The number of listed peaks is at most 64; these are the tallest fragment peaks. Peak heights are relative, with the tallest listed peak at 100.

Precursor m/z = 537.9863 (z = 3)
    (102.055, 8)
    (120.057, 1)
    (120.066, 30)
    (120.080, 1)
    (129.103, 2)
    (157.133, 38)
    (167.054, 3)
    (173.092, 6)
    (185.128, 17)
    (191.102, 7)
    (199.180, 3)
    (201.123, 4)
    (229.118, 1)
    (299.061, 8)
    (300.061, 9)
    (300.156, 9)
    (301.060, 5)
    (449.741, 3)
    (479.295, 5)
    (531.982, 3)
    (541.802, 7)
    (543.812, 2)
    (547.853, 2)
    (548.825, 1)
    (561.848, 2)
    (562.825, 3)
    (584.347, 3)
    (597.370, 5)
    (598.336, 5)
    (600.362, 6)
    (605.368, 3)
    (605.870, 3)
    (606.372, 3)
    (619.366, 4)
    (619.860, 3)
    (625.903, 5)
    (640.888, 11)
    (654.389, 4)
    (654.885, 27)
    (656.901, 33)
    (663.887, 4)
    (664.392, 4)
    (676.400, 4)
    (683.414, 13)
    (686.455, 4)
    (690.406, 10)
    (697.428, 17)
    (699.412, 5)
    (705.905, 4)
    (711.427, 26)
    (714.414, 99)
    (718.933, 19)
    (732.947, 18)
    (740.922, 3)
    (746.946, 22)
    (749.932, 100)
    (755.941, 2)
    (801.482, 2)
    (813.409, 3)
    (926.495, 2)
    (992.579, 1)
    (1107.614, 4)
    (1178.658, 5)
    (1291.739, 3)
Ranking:
- LADLIERDRLLLAT, almost certain
PTMs: none
Formula: C71H126N20O22
Theoretical neutral mass: 1610.9356 Da
Share of listed intensity explained: 71%
Bond coverage: 12 of 13
Marked peaks: 102.055 [y1-H2O], 120.066 [y1], 157.133 [a2], 173.092 [y2-H2O], 185.128 [b2], 191.102 [y2], 201.123 [internal DL-CO], 229.118 [internal DL], 300.156 [b3], 479.295 [y8^2+], 531.982 [precursor-H2O^3+], 541.802 [b9^2+], 543.812 [y9^2+], 600.362 [y10^2+], 654.885 [b11^2+], 656.901 [y11^2+], 686.455 [y6], 705.905 [y12-NH3^2+], 711.427 [b12^2+], 714.414 [y12^2+], 740.922 [y13-H2O^2+], 746.946 [b13^2+], 749.932 [y13^2+], 801.482 [y7], 926.495 [b8], 1178.658 [b10-NH3], 1291.739 [b11-NH3]

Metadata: Taxonomy: Homo sapiens. Precursors were fragmented using HCD.